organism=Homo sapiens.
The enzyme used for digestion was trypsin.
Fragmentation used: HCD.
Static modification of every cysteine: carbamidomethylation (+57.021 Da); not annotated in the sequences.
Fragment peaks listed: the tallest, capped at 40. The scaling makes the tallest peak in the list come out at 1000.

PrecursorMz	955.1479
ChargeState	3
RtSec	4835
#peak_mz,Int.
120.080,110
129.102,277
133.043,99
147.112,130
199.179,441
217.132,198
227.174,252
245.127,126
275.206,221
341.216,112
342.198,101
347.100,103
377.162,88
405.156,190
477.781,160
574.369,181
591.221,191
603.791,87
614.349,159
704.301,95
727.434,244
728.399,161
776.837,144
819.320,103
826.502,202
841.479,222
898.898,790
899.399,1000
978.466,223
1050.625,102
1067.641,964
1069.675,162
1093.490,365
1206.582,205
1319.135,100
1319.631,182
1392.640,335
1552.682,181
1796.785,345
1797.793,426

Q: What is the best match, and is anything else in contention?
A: ILDSGKIVQIPFCGEIDCEDWIKK
How sure: near certain, 99%

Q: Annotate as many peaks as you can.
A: 120.080: imm F; 129.102: y1-H2O+; 133.043: imm C(cam); 147.112: y1+; 199.179: a2+; 217.132: internal PF-CO; 227.174: b2+; 245.127: internal PF; 275.206: y2+; 341.216: internal IVQ; 342.198: b3+; 347.100: internal CGE; 405.156: internal PFC; 477.781: b9++; 574.369: y4+; 591.221: internal PFCGE; 603.791: y9++; 614.349: b6+; 704.301: internal PFCGEI; 727.434: b7+; 776.837: y12++; 826.502: b8+; 898.898: y14++; 899.399: y14++ 13C; 978.466: y7+; 1050.625: b10-NH3+; 1067.641: b10+; 1093.490: y8+; 1206.582: y9+; 1319.135: y22++; 1319.631: y22++ 13C; 1392.640: y11+; 1552.682: y12+; 1796.785: y14+; 1797.793: y14+ 13C

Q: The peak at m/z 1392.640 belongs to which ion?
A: The ion y11+ gives the peak at m/z 1392.640; it corresponds to the last 11 residues (GEIDCEDWIKK), charge 1+.